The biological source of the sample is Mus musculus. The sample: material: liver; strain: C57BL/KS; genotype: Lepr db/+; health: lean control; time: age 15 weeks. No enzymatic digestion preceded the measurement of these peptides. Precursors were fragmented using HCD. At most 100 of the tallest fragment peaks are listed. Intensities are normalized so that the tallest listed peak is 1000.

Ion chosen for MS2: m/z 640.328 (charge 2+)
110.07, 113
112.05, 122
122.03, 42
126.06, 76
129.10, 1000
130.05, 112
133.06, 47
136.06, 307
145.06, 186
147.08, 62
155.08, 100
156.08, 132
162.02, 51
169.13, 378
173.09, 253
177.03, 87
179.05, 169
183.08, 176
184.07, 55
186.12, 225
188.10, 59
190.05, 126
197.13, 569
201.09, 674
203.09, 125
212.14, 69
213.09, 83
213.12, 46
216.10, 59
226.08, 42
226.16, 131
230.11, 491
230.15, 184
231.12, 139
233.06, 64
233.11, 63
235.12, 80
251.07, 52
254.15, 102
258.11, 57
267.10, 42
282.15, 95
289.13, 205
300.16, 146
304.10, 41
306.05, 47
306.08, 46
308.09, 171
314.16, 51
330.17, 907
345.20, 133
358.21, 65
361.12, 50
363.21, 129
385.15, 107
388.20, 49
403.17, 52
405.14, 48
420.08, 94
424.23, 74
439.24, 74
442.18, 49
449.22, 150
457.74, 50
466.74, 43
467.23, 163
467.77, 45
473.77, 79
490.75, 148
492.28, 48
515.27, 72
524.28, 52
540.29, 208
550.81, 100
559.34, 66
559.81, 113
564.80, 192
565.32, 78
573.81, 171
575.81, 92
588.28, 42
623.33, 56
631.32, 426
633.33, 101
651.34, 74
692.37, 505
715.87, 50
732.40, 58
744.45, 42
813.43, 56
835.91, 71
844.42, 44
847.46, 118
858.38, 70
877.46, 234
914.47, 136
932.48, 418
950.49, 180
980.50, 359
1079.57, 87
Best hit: EAVCGKPKHPVD
Probability correct: 99%
Alternatives: none found
Mods: none
Molecular formula: C55H90N16O17S
Matched intensity: 55%
Bond coverage: 9 of 11
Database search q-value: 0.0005
Measured neutral mass: 1278.641 Da
Order not fixed by the main ion series: G5-K6, P7-K8
Assigned peaks: 110.07 = immonium H | 169.13 = PV-CO internal | 173.09 = a2 | 183.08 = b2-H2O | 186.12 = GK internal | 197.13 = PV internal | 201.09 = b2 | 203.09 = VC internal | 226.16 = KP internal | 233.11 = y2 | 235.12 = HP internal | 282.15 = b3-H2O | 289.13 = CGK internal | 300.16 = b3 | 330.17 = y3 | 363.21 = PKH internal | 385.15 = b4-H2O | 388.20 = VCGK internal | 403.17 = b4 | 442.18 = b5-H2O | 449.22 = y4-H2O | 466.74 = b9-H2O++ | 467.23 = y4 | 490.75 = y9++ | 515.27 = b10-H2O++ | 524.28 = b10++ | 540.29 = y10++ | 559.34 = PKHPV internal | 564.80 = b11-H2O++ | 573.81 = b11++ | 575.81 = y11++ | 588.28 = b6 | 631.32 = precursor-H2O++ | 692.37 = y6 | 813.43 = b8 | 932.48 = b9-H2O | 950.49 = b9 | 980.50 = y9 | 1079.57 = y10